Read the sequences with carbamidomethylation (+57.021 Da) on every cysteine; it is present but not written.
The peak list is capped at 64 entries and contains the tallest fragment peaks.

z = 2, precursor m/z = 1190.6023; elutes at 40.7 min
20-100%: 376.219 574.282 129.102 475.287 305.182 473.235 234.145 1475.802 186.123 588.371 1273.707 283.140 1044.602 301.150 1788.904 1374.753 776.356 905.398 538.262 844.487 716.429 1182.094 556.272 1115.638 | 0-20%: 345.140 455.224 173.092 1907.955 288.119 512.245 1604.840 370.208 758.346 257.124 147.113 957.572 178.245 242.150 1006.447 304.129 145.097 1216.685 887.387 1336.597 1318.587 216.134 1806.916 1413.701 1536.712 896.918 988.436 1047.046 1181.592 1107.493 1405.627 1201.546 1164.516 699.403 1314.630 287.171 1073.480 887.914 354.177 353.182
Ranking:
1. TSN[Deamidated]GKTWETTGTASLQQLVAASK (probable, 90%)
Chemical formula: C101H166N28O38 | Bond coverage: 16 of 22 | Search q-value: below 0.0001 | Protein: Exo-alpha-sialidase (PI172_0082, A0AAD1BGA8) | Residues: 246-268 | Organism: Prevotella intermedia | Measured neutral mass: 2379.190 Da
Labelled peaks:
y4	376.219
y1-H2O	129.102
y5	475.287
y3	305.182
y2	234.145
y15	1475.802
int. GK	186.123
y6	588.371
y13	1273.707
y10	1044.602
int. N[Deamidated]GK	301.150
y14	1374.753
b7	776.356
b8	905.398
y8	844.487
y7	716.429
precursor-NH3 2+	1182.094
y11	1115.638
int. TA	173.092
y16	1604.840
int. LQQ	370.208
b7-H2O	758.346
int. QQ	257.124
y1	147.113
y9	957.572
int. LQ	242.150
b9	1006.447
int. TA-CO	145.097
y12	1216.685
b8-H2O	887.387
b13	1336.597
b13-H2O	1318.587
y2-H2O	216.134
b15	1536.712
b17 2+	896.918
b9-H2O	988.436
precursor-H2O 2+	1181.592
b10	1107.493
b14-H2O	1405.627
b11	1164.516
y7-NH3	699.403
y3-H2O	287.171
b17-H2O 2+	887.914

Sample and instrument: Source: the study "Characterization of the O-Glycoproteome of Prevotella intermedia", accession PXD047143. Origin (species): Prevotella intermedia ATCC 25611 = DSM 20706. Recorded for this sample: strain: ATCC 25611. The protein sample was treated with trypsin for digestion. Recorded on Orbitrap Fusion Lumos.